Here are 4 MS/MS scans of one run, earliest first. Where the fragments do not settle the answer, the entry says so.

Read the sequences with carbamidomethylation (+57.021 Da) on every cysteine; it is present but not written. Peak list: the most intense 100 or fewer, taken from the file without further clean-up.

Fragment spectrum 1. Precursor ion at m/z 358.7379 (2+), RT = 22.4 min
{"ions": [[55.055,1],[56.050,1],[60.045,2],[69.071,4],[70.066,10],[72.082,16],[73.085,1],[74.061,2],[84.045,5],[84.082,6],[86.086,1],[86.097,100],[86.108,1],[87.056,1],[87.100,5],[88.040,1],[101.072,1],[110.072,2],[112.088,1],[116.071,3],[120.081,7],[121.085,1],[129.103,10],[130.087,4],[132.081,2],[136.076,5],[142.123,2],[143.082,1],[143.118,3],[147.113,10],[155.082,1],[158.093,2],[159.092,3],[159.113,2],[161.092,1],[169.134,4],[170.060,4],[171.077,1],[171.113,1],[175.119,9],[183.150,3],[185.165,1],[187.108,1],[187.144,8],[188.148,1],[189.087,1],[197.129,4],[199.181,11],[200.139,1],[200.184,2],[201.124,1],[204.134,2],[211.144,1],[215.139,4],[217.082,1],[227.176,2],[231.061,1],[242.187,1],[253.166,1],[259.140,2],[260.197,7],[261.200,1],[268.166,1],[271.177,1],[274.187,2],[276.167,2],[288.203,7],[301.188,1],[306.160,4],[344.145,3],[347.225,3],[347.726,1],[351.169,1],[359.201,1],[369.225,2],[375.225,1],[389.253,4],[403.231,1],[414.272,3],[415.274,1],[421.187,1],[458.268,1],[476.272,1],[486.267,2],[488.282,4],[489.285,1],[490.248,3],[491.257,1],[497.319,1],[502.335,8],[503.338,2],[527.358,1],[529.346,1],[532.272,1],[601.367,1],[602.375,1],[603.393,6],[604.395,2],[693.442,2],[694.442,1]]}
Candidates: unassigned

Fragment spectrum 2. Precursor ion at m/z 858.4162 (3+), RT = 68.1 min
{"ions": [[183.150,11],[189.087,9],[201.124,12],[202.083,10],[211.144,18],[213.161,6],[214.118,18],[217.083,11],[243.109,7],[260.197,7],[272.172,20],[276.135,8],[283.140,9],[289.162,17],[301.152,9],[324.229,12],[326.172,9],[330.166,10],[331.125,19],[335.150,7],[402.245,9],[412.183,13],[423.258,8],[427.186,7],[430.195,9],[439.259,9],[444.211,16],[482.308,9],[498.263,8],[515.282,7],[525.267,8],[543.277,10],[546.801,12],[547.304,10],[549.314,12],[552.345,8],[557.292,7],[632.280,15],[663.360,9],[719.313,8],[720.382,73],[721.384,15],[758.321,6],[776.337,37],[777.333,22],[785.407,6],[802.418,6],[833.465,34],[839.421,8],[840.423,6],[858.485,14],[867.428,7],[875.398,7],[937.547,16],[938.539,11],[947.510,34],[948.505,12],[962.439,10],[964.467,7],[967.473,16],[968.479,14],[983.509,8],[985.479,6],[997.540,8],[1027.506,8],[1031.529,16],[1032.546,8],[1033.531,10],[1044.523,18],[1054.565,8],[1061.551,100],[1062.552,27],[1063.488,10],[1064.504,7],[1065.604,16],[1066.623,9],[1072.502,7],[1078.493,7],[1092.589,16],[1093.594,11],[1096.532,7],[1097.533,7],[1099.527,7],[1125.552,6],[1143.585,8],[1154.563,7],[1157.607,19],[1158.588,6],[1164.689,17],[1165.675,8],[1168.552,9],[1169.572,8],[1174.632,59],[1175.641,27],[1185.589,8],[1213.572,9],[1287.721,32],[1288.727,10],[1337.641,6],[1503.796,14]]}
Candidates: no confident match
Several fragments fit a peptide of similar m/z: VNSELLNNLGNFINR [z=2] - 214.118 (b2) | 289.162 (y2) | 301.152 (b3) | 402.245 (y3) | 430.195 (b4) | 543.277 (b5) | 549.314 (y4) | 663.360 (y5) | 720.382 (y6) | 833.465 (y7) | 947.510 (y8) | 1061.551 (y9) | 1174.632 (y10) | 1287.721 (y11) | 1503.796 (y13)

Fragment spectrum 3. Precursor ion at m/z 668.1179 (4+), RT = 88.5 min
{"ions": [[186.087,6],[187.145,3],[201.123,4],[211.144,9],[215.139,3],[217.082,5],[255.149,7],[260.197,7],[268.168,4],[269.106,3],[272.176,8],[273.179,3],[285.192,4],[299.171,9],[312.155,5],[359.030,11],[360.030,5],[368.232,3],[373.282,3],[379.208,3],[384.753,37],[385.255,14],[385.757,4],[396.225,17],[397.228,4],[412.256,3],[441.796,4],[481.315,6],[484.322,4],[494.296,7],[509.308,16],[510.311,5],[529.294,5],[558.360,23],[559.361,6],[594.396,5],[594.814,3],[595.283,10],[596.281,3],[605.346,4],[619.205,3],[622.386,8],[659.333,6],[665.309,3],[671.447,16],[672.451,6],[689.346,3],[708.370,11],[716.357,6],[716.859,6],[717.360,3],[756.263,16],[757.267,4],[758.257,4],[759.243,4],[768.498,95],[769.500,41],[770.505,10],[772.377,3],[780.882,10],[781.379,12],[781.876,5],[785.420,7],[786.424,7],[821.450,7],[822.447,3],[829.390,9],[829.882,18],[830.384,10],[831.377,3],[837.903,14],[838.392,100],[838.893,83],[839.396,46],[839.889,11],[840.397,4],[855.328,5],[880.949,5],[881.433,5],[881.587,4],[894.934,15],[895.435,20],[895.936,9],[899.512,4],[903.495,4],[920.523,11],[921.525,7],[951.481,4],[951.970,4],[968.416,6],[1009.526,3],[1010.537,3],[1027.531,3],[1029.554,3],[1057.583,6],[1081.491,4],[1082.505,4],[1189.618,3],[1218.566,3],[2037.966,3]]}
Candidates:
- NTIQHILVHMENEDILPLGQILK isolated at M+1 (probable, 90%)
Mods: none; Bond coverage: 7 of 22; Residues the ladder does not order: N1-D14, G19-Q20, L22-K23
Peak annotations: 768.498 (y7) | 769.500 (y7 isotope) | 384.753 (y7 2+) | 558.360 (y5) | 396.225 (int(PLGQ)) | 671.447 (y6) | 509.308 (int(PLGQI)) | 837.903 (b14 2+) | 385.255 (y7 2+ isotope) | 770.505 (y7 2nd isotope) | 299.171 (int(LGQ)) | 829.390 (b14-NH3 2+) | 260.197 (y2) | 559.361 (y5 isotope) | 672.451 (y6 isotope) | 510.311 (int(PLGQI) isotope) | 312.155 (b3-NH3) | 881.587 (y8) | 385.757 (y7 2+ 2nd isotope) | 397.228 (int(PLGQ) isotope) | 268.168 (int(PLG)) | 373.282 (y3) | 187.145 (y3 2+) | 379.208 (int(IQH)) | 412.256 (int(LGQI))

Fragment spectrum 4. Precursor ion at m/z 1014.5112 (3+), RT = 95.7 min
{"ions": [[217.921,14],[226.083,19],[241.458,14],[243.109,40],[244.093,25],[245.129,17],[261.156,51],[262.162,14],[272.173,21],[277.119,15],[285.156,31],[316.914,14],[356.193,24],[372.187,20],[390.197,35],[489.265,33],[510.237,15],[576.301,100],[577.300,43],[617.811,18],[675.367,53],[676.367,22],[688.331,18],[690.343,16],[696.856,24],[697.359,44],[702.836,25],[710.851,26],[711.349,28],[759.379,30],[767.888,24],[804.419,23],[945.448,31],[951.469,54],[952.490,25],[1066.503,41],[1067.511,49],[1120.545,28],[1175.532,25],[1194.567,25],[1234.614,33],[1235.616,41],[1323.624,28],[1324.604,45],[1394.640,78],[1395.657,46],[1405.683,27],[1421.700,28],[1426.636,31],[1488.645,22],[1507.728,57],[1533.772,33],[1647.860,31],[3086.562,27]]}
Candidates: no reliable match
Several fragments fit a peptide of similar m/z: GNILNQHTLENWLLAEQDFEVSVENK [z=3] - 261.156 (y2) | 285.156 (b3) | 390.197 (y3) | 489.265 (y4) | 576.301 (y5) | 675.367 (y6) | 1066.503 (y9) | 1194.567 (y10) | 1234.614 (b11) | 1394.640 (y12) | 1507.728 (y13) | 1533.772 (b13)

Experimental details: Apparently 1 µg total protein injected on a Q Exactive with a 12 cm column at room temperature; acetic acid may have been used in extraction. Enzyme used for proteolysis: trypsin. Fragmented by HCD.